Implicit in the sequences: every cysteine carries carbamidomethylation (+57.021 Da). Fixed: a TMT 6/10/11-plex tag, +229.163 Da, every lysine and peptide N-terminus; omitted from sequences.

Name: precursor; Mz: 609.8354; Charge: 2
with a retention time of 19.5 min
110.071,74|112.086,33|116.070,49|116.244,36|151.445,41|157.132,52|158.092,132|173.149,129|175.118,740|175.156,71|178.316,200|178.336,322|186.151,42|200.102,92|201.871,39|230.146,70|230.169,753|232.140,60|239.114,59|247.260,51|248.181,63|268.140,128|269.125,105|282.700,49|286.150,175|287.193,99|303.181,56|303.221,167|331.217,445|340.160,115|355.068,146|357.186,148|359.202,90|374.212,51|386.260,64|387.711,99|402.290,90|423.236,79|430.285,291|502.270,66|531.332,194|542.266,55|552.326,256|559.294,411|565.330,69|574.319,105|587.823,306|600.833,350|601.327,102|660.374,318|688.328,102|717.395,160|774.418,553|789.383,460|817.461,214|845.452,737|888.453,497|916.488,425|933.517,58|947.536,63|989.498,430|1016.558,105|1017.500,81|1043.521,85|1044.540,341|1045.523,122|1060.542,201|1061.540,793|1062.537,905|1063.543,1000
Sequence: TVTEGGAAQR, 0.99
Mods: only the fixed ones
Formula: C47[13C]4H88N15[15N]O18
Calculated monoisotopic mass: 1217.6567 Da
Intensity explained: 54%
Organism: Homo sapiens
Stretches of unproven order: none
Fragment assignments: 230.169 whole tag | 175.118 y1 | 845.452 b7 | 774.418 b6 | 888.453 y9 | 789.383 y8 | 331.217 b1 | 916.488 b8 | 559.294 y6 | 600.833 parent-H2O++ | 1044.540 b9 | 660.374 b4 | 430.285 b2 | 817.461 a7 | 531.332 b3 | 286.150 y2-NH3 | 303.221 a1 | 717.395 b5 | 357.186 y3-NH3 | 158.092 y1-NH3 | 1016.558 a9 | 688.328 y7 | 200.102 internal-AQ | 402.290 a2 | 502.270 y5 | 303.181 y2 | 542.266 y6-NH3 | 374.212 y3 | 112.086 immonium R-NH3

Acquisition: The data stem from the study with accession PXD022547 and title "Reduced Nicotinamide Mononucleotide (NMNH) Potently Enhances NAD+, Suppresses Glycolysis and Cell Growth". This one is from Homo sapiens. Experimental condition: material: cultured cells. The sample was digested using trypsin. Which instrument and fragmentation? Orbitrap Fusion Lumos and HCD.